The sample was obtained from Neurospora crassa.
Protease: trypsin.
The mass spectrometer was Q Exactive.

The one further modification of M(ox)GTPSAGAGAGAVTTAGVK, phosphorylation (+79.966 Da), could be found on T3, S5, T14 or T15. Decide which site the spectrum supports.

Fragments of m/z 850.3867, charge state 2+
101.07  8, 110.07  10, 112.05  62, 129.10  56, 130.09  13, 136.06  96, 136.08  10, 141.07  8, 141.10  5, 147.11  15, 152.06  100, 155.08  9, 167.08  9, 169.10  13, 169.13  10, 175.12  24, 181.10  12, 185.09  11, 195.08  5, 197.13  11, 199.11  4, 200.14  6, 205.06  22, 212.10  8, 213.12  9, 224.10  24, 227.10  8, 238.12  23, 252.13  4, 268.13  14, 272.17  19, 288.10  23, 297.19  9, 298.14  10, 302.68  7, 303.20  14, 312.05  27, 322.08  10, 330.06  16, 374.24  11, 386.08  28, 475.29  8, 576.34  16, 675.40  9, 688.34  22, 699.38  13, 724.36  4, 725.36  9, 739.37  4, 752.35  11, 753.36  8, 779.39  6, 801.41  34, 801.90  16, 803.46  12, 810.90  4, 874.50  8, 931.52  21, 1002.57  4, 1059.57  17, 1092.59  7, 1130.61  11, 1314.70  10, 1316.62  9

Putting the modification on T3 matches b3 at 386.08 and y16 at 1314.70; putting it on S5 does not. The observation of b3 at 386.08, y11 at 931.52 and y13 at 1059.57 is consistent with T3 and inconsistent with T14. Ion(s) b3 at 386.08, y11 at 931.52 and y13 at 1059.57: match for T3, no match for T15. Site: T3. Peptide: M(ox)GT(ph)PSAGAGAGAVTTAGVK.

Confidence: near certain
Annotation: 147.11: y1 +K, 303.20: y3 +GV, 374.24: y4 +A, 475.29: y5 +T, 576.34: y6 +T, 675.40: y7 +V, 803.46: y9 +GA, 874.50: y10 +A, 931.52: y11 +G, 1002.57: y12 +A, 1059.57: y13 +G, 1130.61: y14 +A, 1314.70: y16 +PS, 205.06: b2 +M(ox)G, 386.08: b3 +T(ph), 129.10: y1-H2O, 130.09: y1-NH3, 699.38: y17-H3PO4^2+, 141.07: b2-CH4SO, 288.10: b3-H3PO4, 322.08: b3-CH4SO, 801.41: precursor-H3PO4^2+